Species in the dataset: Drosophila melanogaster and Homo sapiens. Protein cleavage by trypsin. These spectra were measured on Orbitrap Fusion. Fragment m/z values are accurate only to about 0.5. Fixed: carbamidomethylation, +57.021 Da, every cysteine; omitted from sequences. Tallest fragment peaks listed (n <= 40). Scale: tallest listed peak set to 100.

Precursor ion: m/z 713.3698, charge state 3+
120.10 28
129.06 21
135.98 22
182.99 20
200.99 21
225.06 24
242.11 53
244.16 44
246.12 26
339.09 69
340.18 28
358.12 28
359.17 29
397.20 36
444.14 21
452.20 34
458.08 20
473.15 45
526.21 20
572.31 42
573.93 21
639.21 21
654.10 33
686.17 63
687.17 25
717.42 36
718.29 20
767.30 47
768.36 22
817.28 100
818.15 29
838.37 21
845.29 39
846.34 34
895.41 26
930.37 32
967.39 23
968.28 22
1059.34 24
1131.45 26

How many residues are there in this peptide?
18 residues long.

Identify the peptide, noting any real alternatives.
IQPLWEQLAEIMNVDNPK (0.99)

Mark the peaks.
129.06 -> y(1)-H2O | 225.06 -> b(2)-NH3 | 242.11 -> b(2) | 244.16 -> y(2) | 339.09 -> b(3) | 358.12 -> y(3) | 452.20 -> b(4) | 473.15 -> y(4) | 572.31 -> y(5) | 686.17 -> y(6) or y(12) 2+ | 767.30 -> b(6) | 768.36 -> b(6) M+1 | 817.28 -> y(7) | 818.15 -> y(7) M+1 | 895.41 -> b(7) | 930.37 -> y(8) | 1059.34 -> y(9)

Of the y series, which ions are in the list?
y2, y3, y4, y5, y7, y8 and y9.

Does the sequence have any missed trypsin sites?
No site was missed.

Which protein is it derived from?
Thioredoxin domain-containing protein 5 homolog (prtp, Q9VYV3, Drosophila melanogaster), residues 71 to 88.